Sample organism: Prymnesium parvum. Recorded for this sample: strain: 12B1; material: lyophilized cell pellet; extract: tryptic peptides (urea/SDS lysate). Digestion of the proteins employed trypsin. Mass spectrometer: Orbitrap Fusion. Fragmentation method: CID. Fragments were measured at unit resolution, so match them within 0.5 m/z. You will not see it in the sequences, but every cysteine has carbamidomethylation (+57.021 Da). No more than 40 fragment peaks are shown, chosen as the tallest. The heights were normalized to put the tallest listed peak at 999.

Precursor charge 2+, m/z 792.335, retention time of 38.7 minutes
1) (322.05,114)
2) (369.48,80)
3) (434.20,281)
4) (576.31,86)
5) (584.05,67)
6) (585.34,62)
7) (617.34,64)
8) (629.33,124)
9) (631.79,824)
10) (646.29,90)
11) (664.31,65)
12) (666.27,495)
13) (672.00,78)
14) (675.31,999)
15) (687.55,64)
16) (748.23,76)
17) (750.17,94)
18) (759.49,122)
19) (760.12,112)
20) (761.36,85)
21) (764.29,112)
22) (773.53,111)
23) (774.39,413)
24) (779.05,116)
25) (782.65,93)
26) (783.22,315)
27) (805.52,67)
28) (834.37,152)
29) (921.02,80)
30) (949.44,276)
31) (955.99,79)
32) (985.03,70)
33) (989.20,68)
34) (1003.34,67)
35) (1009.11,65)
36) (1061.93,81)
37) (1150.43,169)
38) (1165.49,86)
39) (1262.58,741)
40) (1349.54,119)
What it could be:
- YASPSEDEEAASAEK: 0.99
Modifications: none
Calculated mass: 1582.6635 Da
Intensity explained: 66%
Backbone bonds with an ion: 7 of 14
Protein: Cas1p 10 TM acyl transferase domain-containing protein (AB1Y20_007953, A0AB34IWE4)
Taxon: Prymnesium parvum
Order not fixed by the main ion series: Y1-A2, S5-E6, S12-K15
Peak annotations:
1) (322.05,114) [b3]
2) (369.48,80) [n/a]
3) (434.20,281) [y4]
4) (576.31,86) [y6]
5) (584.05,67) [n/a]
6) (585.34,62) [n/a]
7) (617.34,64) [b6-H2O]
8) (629.33,124) [n/a]
9) (631.79,824) [y12^2]
10) (646.29,90) [n/a]
11) (664.31,65) [n/a]
12) (666.27,495) [y13-H2O^2]
13) (672.00,78) [n/a]
14) (675.31,999) [y13^2]
15) (687.55,64) [n/a]
16) (748.23,76) [n/a]
17) (750.17,94) [b7]
18) (759.49,122) [n/a]
19) (760.12,112) [n/a]
20) (761.36,85) [n/a]
21) (764.29,112) [n/a]
22) (773.53,111) [n/a]
23) (774.39,413) [n/a]
24) (779.05,116) [n/a]
25) (782.65,93) [n/a]
26) (783.22,315) [prec-H2O^2]
27) (805.52,67) [n/a]
28) (834.37,152) [y8]
29) (921.02,80) [n/a]
30) (949.44,276) [y9]
31) (955.99,79) [n/a]
32) (985.03,70) [n/a]
33) (989.20,68) [n/a]
34) (1003.34,67) [n/a]
35) (1009.11,65) [n/a]
36) (1061.93,81) [n/a]
37) (1150.43,169) [b11]
38) (1165.49,86) [y11]
39) (1262.58,741) [y12]
40) (1349.54,119) [y13]